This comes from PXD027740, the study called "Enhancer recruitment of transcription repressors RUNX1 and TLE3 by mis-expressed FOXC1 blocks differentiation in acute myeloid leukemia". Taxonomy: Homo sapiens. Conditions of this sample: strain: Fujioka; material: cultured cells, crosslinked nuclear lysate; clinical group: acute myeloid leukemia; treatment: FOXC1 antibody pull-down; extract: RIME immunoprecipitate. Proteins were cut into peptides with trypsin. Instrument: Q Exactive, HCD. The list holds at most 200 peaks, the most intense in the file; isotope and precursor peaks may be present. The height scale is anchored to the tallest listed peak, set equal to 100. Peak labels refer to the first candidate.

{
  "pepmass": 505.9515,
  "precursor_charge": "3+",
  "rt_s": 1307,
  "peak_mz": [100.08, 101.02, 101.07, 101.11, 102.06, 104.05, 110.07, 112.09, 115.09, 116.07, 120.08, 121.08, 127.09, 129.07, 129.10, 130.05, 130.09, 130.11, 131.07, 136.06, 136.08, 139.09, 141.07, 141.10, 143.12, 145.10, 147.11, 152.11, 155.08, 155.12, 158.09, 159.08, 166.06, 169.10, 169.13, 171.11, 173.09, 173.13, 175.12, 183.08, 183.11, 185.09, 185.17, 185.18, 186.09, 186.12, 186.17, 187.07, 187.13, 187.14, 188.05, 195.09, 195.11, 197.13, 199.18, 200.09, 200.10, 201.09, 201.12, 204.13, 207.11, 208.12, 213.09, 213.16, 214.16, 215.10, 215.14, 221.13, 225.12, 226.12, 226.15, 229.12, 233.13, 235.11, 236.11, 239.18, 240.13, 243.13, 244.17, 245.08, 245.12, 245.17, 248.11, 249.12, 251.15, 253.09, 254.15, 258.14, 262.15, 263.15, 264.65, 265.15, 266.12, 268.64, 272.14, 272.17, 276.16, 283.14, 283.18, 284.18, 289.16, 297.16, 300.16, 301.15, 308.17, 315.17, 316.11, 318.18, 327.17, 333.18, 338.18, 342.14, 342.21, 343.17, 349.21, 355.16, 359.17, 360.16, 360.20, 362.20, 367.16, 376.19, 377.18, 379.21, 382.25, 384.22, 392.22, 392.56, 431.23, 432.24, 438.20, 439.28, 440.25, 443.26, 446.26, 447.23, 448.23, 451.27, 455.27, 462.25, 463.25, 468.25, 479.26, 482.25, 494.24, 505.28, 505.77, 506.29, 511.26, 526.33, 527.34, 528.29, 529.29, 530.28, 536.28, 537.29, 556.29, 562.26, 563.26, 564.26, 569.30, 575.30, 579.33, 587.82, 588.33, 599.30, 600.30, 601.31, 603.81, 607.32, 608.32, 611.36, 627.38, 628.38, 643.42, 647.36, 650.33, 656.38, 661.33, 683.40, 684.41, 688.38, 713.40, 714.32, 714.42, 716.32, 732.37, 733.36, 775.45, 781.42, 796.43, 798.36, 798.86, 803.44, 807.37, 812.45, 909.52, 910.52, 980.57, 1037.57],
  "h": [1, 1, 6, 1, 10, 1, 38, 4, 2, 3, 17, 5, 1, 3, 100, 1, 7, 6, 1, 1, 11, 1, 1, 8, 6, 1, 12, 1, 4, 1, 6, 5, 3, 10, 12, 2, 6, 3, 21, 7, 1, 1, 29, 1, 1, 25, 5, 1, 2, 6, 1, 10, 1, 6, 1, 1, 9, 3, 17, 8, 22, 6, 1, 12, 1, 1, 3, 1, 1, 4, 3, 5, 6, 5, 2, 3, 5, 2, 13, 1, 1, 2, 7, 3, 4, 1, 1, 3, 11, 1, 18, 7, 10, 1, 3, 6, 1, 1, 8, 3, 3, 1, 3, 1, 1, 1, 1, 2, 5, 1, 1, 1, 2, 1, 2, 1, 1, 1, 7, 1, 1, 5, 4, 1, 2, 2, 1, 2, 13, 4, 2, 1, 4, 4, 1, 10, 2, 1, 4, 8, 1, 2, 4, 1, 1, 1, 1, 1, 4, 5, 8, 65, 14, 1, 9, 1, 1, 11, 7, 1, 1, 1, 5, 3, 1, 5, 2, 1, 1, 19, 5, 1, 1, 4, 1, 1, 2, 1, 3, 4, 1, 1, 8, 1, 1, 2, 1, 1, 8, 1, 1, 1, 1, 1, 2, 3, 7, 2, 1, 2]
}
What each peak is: y1+ at 175.12; y2+ at 289.16; y3+ at 360.20; y4+ at 431.23; y5+ at 528.29; y5++ at 264.65; y6+ at 656.38; y7+ at 713.40; y9+ at 909.52; y9++ at 455.27; y10+ at 980.57; y11+ at 1037.57; y12++ at 587.82; b2+ at 229.12; b3+ at 342.21; b4+ at 479.26; b4++ at 240.13; b5+ at 536.28; b5++ at 268.64; b6+ at 607.32; b8+ at 803.44; y1-NH3+ at 158.09; y2-NH3+ at 272.14; y3-NH3+ at 343.17; y5-NH3+ at 511.26; a2+ at 201.12; a4+ at 451.27; a6+ at 579.33; internal GAP at 226.12; internal PVG at 254.15; internal HGA at 266.12; internal GKP at 283.18; internal IHG at 308.17; internal IHGA at 379.21; imm. K at 101.11; imm. H at 110.07; imm. R-NH3 at 112.09; y5++ isotope at 265.15; internal GKP isotope at 284.18; y5+ isotope at 529.29; b5+ isotope at 537.29; y12++ isotope at 588.33; b6+ isotope at 608.32; y9+ isotope at 910.52
Ranking:
1) DLIHGAPVGKPAANR	0.99
Mods: none; Elemental formula: C66H110N22O19; Error: +0.6 ppm; Share of listed intensity explained: 33%; Bonds covered: 12 of 14